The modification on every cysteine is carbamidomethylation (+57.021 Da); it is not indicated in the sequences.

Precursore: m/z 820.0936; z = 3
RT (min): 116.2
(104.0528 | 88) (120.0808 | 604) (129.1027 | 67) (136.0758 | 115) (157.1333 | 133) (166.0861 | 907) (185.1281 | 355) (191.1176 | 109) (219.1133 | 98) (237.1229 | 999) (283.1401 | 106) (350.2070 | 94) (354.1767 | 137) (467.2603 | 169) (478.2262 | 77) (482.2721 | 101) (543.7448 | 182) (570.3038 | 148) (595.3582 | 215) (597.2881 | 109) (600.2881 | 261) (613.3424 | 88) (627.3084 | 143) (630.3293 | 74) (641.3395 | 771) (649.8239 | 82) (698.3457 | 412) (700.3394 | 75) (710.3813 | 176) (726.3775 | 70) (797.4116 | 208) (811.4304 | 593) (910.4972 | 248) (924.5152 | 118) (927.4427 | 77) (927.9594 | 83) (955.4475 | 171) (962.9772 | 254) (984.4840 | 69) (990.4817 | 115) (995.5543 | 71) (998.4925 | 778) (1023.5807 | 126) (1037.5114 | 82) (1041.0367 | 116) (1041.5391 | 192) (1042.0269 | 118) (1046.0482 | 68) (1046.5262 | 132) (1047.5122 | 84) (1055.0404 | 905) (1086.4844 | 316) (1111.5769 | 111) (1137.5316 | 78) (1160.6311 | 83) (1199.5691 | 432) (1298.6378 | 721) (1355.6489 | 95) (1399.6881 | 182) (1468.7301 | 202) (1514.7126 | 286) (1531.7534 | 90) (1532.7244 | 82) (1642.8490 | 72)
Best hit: FAITHAPGCMLVTDKPNAALIAF
Match confidence: 99%
Theoretical neutral mass: 2457.2549 Da
Error: +1.7 ppm
Bond coverage: 14 of 22
Ion assignments:
237.1229,y2
166.0861,y1
1055.0404,b20²⁺
998.4925,b19²⁺
641.3395,b6
1298.6378,b12
120.0808,F immonium
1199.5691,b11
185.1281,int AI
1086.4844,b10
1514.7126,b14
600.2881,b11²⁺
962.9772,b18²⁺
543.7448,b10²⁺
1399.6881,b13
955.4475,b9
467.2603,int PNAAL
570.3038,b5
354.1767,int PNAA
157.1333,int AI-CO
1046.5262,b20-NH3²⁺
1111.5769,b21²⁺
191.1176,a2
283.1401,int PNA
219.1133,b2
350.2070,y3
613.3424,a6
104.0528,M immonium
1160.6311,y11
649.8239,b12²⁺
478.2262,b9²⁺
700.3394,b13²⁺

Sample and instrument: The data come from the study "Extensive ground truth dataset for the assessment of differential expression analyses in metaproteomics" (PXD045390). Enzyme used for proteolysis: trypsin. The instrument was Orbitrap Exploris 480, and the fragmentation method was HCD.